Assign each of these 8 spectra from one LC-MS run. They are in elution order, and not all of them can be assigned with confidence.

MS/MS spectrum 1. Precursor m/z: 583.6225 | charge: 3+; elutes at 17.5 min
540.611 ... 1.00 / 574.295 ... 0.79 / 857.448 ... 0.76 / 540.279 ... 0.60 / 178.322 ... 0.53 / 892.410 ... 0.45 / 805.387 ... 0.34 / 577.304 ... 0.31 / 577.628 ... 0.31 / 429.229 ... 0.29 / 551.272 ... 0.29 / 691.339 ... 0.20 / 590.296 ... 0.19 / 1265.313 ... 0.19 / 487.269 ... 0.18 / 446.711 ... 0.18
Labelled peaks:
mz,ion
487.27,y(5)
574.30,y(6) +S
857.45,y(9) +PSV
429.23,y(9)++
590.30,b(6)
691.34,b(7) +T
805.39,b(8) +N
892.41,b(9) +S
446.71,b(9)++
Best candidate: RASTSSTNSPSVSAGPSR
Confidence: 90%
Elemental formula: C68H117N25O29; Theoretical neutral mass: 1747.8449 Da; Backbone bonds with an ion: 6 of 17

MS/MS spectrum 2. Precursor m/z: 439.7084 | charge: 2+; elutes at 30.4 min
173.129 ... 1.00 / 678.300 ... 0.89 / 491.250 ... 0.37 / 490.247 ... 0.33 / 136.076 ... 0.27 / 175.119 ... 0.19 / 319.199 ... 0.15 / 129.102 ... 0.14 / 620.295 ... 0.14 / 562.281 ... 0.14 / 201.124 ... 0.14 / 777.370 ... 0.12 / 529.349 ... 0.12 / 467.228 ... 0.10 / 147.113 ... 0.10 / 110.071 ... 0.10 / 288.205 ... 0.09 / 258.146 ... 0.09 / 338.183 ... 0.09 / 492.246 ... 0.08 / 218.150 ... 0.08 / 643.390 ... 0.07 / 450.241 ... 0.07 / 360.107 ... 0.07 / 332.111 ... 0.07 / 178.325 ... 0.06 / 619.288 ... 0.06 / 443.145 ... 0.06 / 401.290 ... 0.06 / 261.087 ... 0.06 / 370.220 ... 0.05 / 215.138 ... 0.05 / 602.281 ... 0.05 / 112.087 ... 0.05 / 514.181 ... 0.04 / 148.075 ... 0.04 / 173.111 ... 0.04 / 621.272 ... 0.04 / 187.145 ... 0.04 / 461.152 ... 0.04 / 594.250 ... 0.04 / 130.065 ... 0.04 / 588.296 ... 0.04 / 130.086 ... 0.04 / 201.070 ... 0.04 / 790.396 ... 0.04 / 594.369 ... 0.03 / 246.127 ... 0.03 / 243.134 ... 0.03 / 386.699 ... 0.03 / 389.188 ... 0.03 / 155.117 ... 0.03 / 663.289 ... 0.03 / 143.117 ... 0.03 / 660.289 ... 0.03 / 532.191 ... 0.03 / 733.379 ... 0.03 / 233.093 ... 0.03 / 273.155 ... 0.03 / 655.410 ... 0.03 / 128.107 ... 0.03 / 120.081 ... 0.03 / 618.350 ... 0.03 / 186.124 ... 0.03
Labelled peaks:
mz,ion
147.11,y(1) +K
218.15,y(2) +A
319.20,y(3) +T
450.24,y(4) +M
678.30,y(5) +C(+125.05)
777.37,y(6) +V
389.19,y(6)++
201.12,b(2) +TV
129.10,y(1)-H2O
130.09,y(1)-NH3
660.29,y(5)-H2O
173.13,a(2)
332.11,internal C(+125.05)M-CO
360.11,internal C(+125.05)M
443.15,internal C(+125.05)MT-H2O
461.15,internal C(+125.05)MT
532.19,internal C(+125.05)MTA
Best candidate: TVC(+125.05)MTAK
Confidence: 95%
Elemental formula: C36H63N9O12S2; Theoretical neutral mass: 877.4038 Da; Backbone bonds with an ion: 6 of 6

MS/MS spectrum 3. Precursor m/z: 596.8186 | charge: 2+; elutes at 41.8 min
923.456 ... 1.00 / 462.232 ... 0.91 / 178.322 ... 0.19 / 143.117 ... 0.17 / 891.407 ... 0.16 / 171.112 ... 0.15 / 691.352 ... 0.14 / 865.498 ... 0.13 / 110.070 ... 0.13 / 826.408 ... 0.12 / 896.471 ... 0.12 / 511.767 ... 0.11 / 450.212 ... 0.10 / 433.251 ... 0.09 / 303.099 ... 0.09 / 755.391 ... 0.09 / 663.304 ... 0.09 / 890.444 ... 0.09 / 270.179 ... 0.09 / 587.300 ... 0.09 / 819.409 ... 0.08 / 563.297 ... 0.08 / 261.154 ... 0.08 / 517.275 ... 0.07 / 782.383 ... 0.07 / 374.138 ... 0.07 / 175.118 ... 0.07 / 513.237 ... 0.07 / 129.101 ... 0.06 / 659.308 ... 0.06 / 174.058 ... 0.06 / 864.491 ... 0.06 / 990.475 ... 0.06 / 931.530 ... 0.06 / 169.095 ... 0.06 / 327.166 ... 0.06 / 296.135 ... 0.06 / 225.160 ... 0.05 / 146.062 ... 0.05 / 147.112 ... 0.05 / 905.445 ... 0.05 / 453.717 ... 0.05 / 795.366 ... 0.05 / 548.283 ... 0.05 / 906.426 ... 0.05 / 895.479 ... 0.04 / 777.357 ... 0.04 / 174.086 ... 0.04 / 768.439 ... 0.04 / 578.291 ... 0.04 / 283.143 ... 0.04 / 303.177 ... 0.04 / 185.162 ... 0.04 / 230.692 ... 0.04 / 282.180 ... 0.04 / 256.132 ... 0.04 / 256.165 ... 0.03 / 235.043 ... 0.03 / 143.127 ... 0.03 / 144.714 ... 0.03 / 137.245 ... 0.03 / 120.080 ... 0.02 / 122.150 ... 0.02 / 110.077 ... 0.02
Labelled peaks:
mz,ion
147.11,y(1) +K
261.15,y(2) +N
513.24,y(4) +HD
826.41,y(7) +ALE
923.46,y(8) +P
462.23,y(8)++
511.77,y(9)++ +V
171.11,b(2) +GL
270.18,b(3) +V
129.10,y(1)-H2O
905.45,y(8)-H2O
906.43,y(8)-NH3
453.72,y(8)-NH3++
143.12,a(2)
169.10,internal PA
282.18,internal PAL
548.28,internal PALEH
663.30,internal PALEHD
110.07,Imm-H
Best candidate: GLVPALEHDNK
Confidence: 90%
Elemental formula: C52H85N15O17; Theoretical neutral mass: 1191.6248 Da; Backbone bonds with an ion: 6 of 10

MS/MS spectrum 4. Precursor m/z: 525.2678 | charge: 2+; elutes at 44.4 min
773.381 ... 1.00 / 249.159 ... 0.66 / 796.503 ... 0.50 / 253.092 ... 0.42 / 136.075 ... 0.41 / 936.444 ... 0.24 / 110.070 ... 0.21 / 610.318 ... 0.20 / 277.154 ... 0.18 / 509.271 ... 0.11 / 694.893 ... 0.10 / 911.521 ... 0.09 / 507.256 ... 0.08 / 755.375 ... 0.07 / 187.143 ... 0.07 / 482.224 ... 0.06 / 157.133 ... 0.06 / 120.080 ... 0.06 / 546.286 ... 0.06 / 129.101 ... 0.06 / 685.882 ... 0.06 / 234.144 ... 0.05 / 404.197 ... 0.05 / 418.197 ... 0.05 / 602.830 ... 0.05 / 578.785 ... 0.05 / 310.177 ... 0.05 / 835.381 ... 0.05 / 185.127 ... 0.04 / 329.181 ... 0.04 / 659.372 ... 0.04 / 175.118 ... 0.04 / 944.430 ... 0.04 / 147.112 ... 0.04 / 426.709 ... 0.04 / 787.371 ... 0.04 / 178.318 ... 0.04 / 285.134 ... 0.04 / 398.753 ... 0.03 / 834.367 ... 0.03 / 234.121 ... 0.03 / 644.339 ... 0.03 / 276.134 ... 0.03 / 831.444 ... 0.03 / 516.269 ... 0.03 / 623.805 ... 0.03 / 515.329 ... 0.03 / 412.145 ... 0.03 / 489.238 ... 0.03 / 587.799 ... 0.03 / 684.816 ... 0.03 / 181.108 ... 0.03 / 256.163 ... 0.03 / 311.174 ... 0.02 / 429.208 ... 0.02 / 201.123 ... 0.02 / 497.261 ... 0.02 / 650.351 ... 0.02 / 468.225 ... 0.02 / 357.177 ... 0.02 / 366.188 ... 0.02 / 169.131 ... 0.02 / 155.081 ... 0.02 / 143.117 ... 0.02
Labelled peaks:
mz,ion
147.11,y(1) +K
234.14,y(2) +S
509.27,y(4) +FQ
610.32,y(5) +T
773.38,y(6) +Y
936.44,y(7) +Y
277.15,b(2) +LY
129.10,y(1)-H2O
755.38,y(6)-H2O
249.16,a(2)
276.13,internal FQ
120.08,Imm-F
136.08,Imm-Y
Best candidate: LYYTFQSK
Confidence: 95%
Elemental formula: C51H72N10O14; Theoretical neutral mass: 1048.5229 Da; Backbone bonds with an ion: 6 of 7

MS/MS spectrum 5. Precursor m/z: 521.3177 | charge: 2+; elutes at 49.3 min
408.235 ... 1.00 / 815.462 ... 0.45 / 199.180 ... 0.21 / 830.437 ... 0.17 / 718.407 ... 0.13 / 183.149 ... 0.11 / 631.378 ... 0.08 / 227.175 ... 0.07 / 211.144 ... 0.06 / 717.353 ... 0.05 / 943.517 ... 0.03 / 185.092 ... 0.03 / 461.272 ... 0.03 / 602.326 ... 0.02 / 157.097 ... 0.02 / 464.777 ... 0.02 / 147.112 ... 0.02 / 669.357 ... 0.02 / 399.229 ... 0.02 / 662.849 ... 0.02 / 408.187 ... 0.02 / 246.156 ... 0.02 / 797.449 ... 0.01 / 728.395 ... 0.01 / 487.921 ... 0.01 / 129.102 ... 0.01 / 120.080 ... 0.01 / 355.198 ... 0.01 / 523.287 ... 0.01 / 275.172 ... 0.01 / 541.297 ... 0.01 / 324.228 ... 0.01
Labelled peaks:
mz,ion
147.11,y(1) +K
275.17,y(2) +Q
461.27,y(4) +SV
631.38,y(6) +GL
718.41,y(7) +S
815.46,y(8) +P
408.24,y(8)++
464.78,y(9)++ +L
227.18,b(2) +LL
324.23,b(3) +P
129.10,y(1)-H2O
797.45,y(8)-H2O
399.23,y(8)-H2O++
199.18,a(2)
157.10,internal PS-CO
183.15,internal LP-CO
185.09,internal PS
211.14,internal LP
355.20,internal LPSG
541.30,internal PSGLSV
Best candidate: LLPSGLSVQK
Confidence: 98%
Elemental formula: C47H84N12O14; Theoretical neutral mass: 1040.6230 Da; Backbone bonds with an ion: 7 of 9

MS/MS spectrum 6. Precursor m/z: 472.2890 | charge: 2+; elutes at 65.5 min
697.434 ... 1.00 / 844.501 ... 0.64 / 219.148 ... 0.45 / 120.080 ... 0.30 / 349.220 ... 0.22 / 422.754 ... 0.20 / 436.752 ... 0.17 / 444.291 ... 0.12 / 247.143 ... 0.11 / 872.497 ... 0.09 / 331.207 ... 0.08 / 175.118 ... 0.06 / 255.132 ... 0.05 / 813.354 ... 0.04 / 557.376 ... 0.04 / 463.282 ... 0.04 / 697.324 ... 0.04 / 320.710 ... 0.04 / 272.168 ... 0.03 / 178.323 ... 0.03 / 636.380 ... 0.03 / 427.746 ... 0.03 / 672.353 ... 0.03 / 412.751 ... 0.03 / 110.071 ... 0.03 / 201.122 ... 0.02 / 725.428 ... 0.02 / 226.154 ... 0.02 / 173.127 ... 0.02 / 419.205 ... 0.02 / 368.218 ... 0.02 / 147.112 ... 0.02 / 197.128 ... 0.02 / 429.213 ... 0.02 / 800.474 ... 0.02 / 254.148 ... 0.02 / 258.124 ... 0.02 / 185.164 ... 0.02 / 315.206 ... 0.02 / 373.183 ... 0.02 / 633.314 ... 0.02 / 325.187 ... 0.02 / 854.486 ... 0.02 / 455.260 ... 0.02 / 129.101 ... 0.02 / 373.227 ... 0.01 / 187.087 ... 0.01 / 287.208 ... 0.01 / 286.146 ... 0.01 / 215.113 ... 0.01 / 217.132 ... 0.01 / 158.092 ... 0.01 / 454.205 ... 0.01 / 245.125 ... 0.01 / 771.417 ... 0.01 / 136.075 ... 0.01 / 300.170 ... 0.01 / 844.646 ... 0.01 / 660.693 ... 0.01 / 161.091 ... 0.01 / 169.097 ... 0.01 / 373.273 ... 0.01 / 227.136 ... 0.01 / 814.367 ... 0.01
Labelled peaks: none
Best candidate: unknown

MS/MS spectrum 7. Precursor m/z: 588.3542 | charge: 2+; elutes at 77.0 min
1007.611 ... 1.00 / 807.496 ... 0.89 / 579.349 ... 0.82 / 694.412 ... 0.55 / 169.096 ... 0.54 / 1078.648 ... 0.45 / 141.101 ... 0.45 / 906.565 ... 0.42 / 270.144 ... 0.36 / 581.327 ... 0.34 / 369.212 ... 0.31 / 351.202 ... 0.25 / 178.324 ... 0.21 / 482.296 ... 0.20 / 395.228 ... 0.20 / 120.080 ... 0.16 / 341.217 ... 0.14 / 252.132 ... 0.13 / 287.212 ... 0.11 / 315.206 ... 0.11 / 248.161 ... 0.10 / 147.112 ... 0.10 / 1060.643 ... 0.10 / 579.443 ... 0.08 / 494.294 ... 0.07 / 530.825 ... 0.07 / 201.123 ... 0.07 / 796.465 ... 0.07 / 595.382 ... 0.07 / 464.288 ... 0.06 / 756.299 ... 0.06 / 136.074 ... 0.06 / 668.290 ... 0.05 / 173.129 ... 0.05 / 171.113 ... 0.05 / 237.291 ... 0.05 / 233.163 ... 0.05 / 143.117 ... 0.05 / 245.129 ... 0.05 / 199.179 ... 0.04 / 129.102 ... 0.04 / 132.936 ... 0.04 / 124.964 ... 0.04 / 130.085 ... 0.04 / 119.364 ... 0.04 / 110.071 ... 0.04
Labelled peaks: none
Best candidate: no peptide assigned

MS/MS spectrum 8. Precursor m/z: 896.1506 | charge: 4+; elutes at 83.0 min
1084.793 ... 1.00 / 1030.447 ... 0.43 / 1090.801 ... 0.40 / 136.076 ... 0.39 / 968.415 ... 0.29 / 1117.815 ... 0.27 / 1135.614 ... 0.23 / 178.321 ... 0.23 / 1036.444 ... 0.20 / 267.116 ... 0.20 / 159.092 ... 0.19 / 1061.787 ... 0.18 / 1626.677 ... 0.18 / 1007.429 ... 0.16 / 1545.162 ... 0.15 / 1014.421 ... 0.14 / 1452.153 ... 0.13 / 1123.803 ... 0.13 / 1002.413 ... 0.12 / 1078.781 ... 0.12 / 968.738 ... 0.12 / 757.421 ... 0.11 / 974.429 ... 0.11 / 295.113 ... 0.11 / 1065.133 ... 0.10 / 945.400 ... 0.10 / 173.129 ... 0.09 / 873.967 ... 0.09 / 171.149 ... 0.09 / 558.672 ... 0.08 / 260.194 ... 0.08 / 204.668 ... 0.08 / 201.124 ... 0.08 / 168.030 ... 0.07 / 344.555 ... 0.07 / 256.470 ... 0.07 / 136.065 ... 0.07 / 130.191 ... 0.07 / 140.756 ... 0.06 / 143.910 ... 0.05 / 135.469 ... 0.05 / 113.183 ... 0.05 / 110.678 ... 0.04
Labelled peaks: none
Best candidate: unidentified

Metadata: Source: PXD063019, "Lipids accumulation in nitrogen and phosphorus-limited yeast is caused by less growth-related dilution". The study covers Yarrowia lipolytica and Rhodotorula toruloides. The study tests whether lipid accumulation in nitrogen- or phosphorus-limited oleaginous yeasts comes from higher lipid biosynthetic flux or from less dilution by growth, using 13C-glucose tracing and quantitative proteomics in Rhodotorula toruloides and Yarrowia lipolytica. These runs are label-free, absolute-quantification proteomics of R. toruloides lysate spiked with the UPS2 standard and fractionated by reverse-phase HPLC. Conditions of this sample: strain: IFO0880; material: cells; method: label-free data-dependent acquisition, Orbitrap Fusion Lumos. The sample was digested using trypsin. Ions fragmented via HCD.